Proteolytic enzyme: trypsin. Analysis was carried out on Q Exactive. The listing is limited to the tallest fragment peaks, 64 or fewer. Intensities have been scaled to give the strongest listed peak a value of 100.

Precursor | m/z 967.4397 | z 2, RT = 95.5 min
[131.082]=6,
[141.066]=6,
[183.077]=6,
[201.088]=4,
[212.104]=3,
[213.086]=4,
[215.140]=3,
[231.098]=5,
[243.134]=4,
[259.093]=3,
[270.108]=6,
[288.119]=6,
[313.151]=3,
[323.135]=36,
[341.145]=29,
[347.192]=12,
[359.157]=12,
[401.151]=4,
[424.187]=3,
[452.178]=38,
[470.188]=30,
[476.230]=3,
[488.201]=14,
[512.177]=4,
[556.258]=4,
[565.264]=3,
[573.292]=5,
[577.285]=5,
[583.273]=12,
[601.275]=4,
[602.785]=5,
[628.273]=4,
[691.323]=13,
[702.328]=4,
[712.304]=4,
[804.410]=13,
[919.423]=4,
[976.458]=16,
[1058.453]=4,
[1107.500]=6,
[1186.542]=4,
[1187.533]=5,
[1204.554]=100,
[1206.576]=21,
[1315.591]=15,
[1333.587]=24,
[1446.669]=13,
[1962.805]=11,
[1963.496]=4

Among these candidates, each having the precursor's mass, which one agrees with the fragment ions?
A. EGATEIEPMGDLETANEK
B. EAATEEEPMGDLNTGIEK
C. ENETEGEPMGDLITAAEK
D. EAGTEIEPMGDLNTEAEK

The answer is EAGTEIEPMGDLNTEAEK, option D.

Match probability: 99%
Annotation: b_2-H2O+ = 183.077, b_2+ = 201.088, internal TE-H2O = 213.086, internal EI-CO = 215.140, internal TE = 231.098, internal EI = 243.134, internal GTE-H2O = 270.108, internal GTE = 288.119, b_4-H2O+ = 341.145, y_3+ = 347.192, b_4+ = 359.157, internal PMGD = 401.151, b_5-H2O+ = 470.188, y_4+ = 476.230, b_5+ = 488.201, a_6+ = 573.292, y_5+ = 577.285, b_6-H2O+ = 583.273, b_6+ = 601.275, y_11++ = 602.785, internal PMGDLN = 628.273, y_6+ = 691.323, b_7-H2O+ = 712.304, y_7+ = 804.410, y_8+ = 919.423, y_9+ = 976.458, y_10+ = 1107.500, y_11-H2O+ = 1186.542, y_11-NH3+ = 1187.533, y_11+ = 1204.554, y_12-H2O+ = 1315.591, y_12+ = 1333.587, y_13+ = 1446.669